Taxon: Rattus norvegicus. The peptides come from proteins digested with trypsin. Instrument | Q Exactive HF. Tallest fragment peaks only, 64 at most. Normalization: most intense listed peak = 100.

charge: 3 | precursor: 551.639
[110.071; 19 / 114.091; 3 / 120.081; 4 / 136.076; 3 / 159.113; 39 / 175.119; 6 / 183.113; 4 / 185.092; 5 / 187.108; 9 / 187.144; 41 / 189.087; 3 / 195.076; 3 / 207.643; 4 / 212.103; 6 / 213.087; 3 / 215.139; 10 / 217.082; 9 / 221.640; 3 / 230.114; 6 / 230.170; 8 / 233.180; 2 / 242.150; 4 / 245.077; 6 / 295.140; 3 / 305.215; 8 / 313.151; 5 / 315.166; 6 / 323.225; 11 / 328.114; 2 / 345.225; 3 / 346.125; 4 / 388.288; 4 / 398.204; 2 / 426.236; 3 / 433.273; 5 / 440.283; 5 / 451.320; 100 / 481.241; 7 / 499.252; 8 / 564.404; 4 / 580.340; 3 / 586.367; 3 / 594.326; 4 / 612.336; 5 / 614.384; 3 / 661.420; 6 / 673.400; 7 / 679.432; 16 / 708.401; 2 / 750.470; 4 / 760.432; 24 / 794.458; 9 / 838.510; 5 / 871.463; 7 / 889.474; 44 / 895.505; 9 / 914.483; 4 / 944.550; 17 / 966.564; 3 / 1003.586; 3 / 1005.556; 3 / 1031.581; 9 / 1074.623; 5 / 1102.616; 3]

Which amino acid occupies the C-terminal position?
K = lysine.

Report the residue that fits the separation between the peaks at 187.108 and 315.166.
The step is 128.058; glutamine (Q) has residue mass 128.059 and matches it.

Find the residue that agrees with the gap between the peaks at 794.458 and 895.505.
A difference of 101.047 is observed; it matches threonine (T), residue mass 101.048.

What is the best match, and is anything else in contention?
SVQTTLQTDEVK[+304.2071]
Assignment confidence: 99%

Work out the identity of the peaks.
159.113 = a2 | 187.108 = b2 | 305.215 = whole tag | 315.166 = b3 | 328.114 = int. TDE-H2O | 346.125 = int. TDE | 398.204 = b4-H2O | 451.320 = y1 | 499.252 = b5-H2O | 612.336 = b6-H2O | 661.420 = y3-H2O | 679.432 = y3 | 794.458 = y4 | 895.505 = y5 | 1005.556 = y6-H2O